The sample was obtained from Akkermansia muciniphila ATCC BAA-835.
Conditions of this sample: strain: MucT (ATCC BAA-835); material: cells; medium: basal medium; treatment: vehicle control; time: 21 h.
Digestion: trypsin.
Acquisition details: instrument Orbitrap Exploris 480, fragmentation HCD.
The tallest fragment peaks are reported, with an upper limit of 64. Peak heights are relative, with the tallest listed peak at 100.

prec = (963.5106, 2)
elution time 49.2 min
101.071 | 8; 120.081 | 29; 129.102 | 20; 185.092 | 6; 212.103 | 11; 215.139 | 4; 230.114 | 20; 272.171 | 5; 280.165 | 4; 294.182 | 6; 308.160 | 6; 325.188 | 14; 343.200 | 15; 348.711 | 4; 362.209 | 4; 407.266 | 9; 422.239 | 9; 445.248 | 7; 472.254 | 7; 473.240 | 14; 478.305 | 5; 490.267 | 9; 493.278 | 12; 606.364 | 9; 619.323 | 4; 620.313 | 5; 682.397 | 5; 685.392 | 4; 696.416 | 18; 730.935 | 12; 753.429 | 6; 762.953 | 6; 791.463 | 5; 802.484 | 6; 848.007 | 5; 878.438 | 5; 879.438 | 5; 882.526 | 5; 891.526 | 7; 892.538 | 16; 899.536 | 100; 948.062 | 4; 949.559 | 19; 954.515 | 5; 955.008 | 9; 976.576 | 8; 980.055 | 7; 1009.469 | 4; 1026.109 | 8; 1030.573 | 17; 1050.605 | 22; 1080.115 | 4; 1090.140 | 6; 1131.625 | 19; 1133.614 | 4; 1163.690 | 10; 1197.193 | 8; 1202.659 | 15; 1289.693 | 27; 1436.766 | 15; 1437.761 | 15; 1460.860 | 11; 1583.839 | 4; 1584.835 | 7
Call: QTLFFSATMPPVIAGFAK (confidence 98%)
Formula: C92H140N20O23S | Calculated monoisotopic mass: 1925.0121 Da | Precursor error: -2.8 ppm | Cleavages seen: 12 of 17 | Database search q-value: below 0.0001 | Protein match: DEAD/DEAH box helicase domain protein (Amuc_2025, B2UP64) | Observed mass: 1925.007 Da | Stretches of unproven order: Q1-T2, P11-V12, G15-K18
Peak identities: 101.071: a1 | 120.081: F immonium | 129.102: y1-18 | 212.103: b2-18 | 215.139: internal TL | 230.114: b2 | 294.182: internal PPV | 325.188: b3-18 | 343.200: b3 | 362.209: internal TLF | 407.266: internal PPVI | 422.239: y4 | 472.254: b4-18 | 473.240: b4-17 | 478.305: internal PPVIA | 490.267: b4 | 493.278: y5 | 606.364: y6 | 619.323: b5-18 | 620.313: b5-17 | 802.484: y8 | 878.438: b8-18 | 879.438: b8-18 13C | 899.536: y9 | 954.515: p-18^2 | 955.008: p-17^2 | 1030.573: y10 | 1131.625: y11 | 1202.659: y12 | 1289.693: y13 | 1436.766: y14 | 1437.761: y14 13C | 1583.839: y15 | 1584.835: y15 13C
Probably co-isolated: KSLNEIKDKLLELGLSLGVQVDPSLLTGPVPQAKPR (4+, m/z 964.06): 272.171: y2 | 685.392: b6 | 696.416: y6 | 892.538: y8 | 949.559: y9 | 1050.605: y10 | 1163.690: y11 | 1460.860: y14